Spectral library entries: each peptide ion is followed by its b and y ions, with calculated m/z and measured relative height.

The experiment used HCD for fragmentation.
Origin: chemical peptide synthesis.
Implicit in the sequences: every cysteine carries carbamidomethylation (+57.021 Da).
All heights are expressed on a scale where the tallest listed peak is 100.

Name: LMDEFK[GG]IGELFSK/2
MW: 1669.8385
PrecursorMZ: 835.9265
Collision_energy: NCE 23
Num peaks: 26
147.113 10 y1
234.145 31 y2
245.132 13 b2
360.159 17 b3
381.213 26 y3
489.201 18 b4
494.297 23 y4
591.830 6 y9++
623.340 13 y5
636.270 16 b5
656.351 7 y10++
680.361 100 y6
713.864 65 y11++
779.385 60 y12++
793.445 70 y7
878.408 48 b6
991.492 59 b7
1035.583 41 y8
1048.513 8 b8
1177.556 14 b9
1182.652 29 y9
1290.640 16 b10
1311.694 12 y10
1426.721 24 y11
1437.708 17 b11
1524.740 3 b12

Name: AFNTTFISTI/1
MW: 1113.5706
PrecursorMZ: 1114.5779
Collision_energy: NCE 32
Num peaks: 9
219.113 68 b2
233.150 13 y2
333.156 100 b3
434.203 84 b4
535.251 79 b5
580.334 16 y5
681.382 8 y6
682.320 76 b6
795.404 26 b7

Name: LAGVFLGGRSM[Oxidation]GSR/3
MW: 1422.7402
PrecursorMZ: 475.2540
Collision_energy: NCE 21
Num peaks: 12
185.128 16 b2
242.150 7 b3
341.218 5 b4
383.685 1 y7++
412.196 13 y8++
468.738 15 y9++
488.287 2 b5
542.272 54 y10++
591.806 5 y11++
601.371 1 b6
620.317 100 y12++
655.835 37 y13++

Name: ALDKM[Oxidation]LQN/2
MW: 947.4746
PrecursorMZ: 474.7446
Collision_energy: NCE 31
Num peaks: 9
133.061 100 y1
185.128 44 b2
261.119 24 y2
428.250 16 b4
575.286 22 b5
649.334 10 y5
688.370 25 b6
764.361 63 y6
816.428 10 b7

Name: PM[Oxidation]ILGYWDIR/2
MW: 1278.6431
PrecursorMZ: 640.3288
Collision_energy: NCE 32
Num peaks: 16
175.119 12 y1
245.095 100 b2
288.203 94 y2
358.180 42 b3
403.230 4 y3
471.264 8 b4
528.285 2 b5
589.309 8 y4
591.802 1 y9++
691.348 2 b6
752.373 9 y5
809.394 69 y6
922.478 60 y7
992.455 4 b8
1035.562 55 y8
1182.598 7 y9

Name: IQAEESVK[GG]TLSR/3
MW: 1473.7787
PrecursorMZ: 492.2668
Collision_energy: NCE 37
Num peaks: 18
175.119 18 y1
242.150 25 b2
262.151 29 y2
313.187 6 b3
359.714 8 y5++
375.235 31 y3
409.248 4 y6++
442.230 4 b4
452.764 2 y7++
476.283 100 y4
571.272 2 b5
658.304 1 b6
718.421 56 y5
817.489 13 y6
904.521 26 y7
1033.564 16 y8
1162.606 7 y9
1233.643 2 y10

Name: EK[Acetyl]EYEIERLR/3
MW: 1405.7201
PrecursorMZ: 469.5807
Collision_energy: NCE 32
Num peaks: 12
175.119 6 y1
222.656 4 y3++
287.177 2 y4++
288.203 2 y2
300.155 2 b2
343.719 13 y5++
408.240 15 y6++
444.304 1 y3
489.772 58 y7++
554.293 100 y8++
573.347 1 y4
639.346 8 y9++

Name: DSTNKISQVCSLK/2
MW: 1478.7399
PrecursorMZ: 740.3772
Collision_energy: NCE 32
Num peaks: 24
147.113 16 y1
203.066 9 b2
260.197 9 y2
304.114 2 b3
347.229 16 y3
418.157 6 b4
487.251 2 b9++
507.260 28 y4
531.802 8 y9++
546.252 7 b5
588.824 12 y10++
606.328 15 y5
639.348 9 y11++
659.336 24 b6
682.864 19 y12++
734.387 14 y6
746.368 6 b7
821.419 100 y7
874.427 7 b8
934.503 74 y8
973.495 7 b9
1062.598 17 y9
1176.641 11 y10
1220.558 3 b11

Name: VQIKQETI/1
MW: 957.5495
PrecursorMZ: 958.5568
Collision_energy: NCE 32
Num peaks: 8
228.134 100 b2
341.218 34 b3
469.313 9 b4
597.372 33 b5
618.346 49 y5
726.414 28 b6
731.430 21 y6
827.462 16 b7